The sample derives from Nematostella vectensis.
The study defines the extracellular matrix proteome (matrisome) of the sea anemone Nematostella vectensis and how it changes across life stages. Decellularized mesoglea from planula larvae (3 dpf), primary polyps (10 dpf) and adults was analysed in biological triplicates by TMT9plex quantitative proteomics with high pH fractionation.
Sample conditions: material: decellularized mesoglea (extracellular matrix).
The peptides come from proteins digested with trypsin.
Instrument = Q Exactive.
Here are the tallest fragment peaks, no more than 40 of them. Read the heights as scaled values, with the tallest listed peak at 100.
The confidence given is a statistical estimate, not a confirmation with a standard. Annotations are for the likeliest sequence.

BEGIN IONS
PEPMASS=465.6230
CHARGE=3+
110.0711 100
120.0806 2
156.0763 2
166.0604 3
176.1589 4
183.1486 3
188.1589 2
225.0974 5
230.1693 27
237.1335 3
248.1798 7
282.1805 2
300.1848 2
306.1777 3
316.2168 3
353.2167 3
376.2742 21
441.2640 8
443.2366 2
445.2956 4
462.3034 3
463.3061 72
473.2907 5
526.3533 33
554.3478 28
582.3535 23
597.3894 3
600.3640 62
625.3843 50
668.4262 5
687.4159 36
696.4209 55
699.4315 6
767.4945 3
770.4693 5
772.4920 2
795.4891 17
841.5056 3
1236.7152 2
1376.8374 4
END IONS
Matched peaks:
376.2742: y1
463.3061: y2
600.3640: y3
699.4315: y4
770.4693: y5
841.5056: y6
441.2640: b2
554.3478: b3
625.3843: b4
696.4209: b5
795.4891: b6
445.2956: y2-H2O
582.3535: y3-H2O
316.2168: a1
526.3533: a3
597.3894: a4
668.4262: a5
767.4945: a6
225.0974: internal HS
237.1335: internal VH
282.1805: internal PIA
353.2167: internal PIAA
110.0711: immonium H
230.1693: whole tag
Call: [TMT6plex]-NPIAAVHSK[TMT6plex]
Chance of being right: 99%
Alternatives: -
Modified residues: a TMT 6/10/11-plex tag on the N-terminus and a TMT 6/10/11-plex tag on K9
Chemical formula: C57[13C]8H109N15[15N]2O16
Monoisotopic mass: 1393.8447 Da
Bond coverage: 7 of 8
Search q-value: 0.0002
Measured neutral mass: 1393.847 Da